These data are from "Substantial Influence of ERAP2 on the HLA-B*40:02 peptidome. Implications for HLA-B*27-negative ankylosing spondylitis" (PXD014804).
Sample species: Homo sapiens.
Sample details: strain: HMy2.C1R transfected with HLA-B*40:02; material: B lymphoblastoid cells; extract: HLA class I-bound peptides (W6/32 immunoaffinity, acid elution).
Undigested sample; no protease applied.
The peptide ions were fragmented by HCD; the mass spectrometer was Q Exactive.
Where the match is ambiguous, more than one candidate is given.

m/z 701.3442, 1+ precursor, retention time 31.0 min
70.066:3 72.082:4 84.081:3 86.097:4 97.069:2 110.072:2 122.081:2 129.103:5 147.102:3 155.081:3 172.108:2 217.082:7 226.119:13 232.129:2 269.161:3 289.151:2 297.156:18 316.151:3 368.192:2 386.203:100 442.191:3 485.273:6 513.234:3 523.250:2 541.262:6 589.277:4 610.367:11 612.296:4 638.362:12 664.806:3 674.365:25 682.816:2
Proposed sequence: SEVPGAAA
Confidence in the match: confident
Could also be: n/a
Mods: none | Error: -3.2 ppm | Bond coverage: 6 of 7
Interpreted peaks: y3 at 232.129, y4 at 289.151, y5 at 386.203, y6 at 485.273, b2 at 217.082, b3 at 316.151, b6 at 541.262, b7 at 612.296, b6-H2O at 523.250, int(PG) at 155.081, int(PGA) at 226.119, int(PGAA) at 297.156, imm. P at 70.066, imm. V at 72.082